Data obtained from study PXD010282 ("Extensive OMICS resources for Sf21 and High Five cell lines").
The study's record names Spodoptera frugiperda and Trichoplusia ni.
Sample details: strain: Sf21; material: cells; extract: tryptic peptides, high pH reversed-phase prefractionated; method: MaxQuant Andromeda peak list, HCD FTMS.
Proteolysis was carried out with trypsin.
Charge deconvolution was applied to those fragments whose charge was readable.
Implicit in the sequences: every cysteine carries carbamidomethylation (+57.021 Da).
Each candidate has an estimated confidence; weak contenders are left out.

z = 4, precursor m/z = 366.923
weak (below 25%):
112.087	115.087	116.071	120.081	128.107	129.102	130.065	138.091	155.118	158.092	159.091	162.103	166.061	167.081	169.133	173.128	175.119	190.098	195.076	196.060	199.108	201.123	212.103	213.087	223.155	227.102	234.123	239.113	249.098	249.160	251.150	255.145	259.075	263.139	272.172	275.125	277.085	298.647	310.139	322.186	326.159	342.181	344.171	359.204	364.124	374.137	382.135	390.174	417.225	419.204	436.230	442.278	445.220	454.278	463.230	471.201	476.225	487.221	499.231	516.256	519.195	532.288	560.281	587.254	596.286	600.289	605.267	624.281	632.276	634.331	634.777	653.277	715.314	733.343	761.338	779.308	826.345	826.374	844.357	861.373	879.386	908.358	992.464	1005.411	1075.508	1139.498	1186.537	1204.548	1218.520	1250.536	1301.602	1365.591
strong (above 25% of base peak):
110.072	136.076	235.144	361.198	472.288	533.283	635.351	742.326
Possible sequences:
* VPEM[Oxidation]LHHEDWR	near certain, 99%
Modifications: oxidation on M4; Elemental formula: C64H93N19O19S; Matched intensity: 42%; Bonds covered: 10 of 10; Residues whose order the peaks leave open: none
Peak identities:
immonium H 110.072
immonium R-NH3 112.087
y1-NH3 158.092
immonium W 159.091
a2 169.133
y1 175.119
y2-NH3 344.171
y2 361.198
internal-HED-H2O 364.124
internal-PEM[Oxidation] 374.137
internal-HED 382.135
y3 476.225
internal-PEM[Oxidation]L 487.221
internal-HHED 519.195
y4-H2O 587.254
y4 605.267
internal-PEM[Oxidation]LH 624.281
y9²⁺ 634.777
y5 742.326
internal-PEM[Oxidation]LHH 761.338
y6-H2O 861.373
y6 879.386
y7 992.464
y8-CH4SO 1075.508
y8 1139.498
y9-CH4SO 1204.548
y9-H2O 1250.536
y10-CH4SO 1301.602
y10 1365.591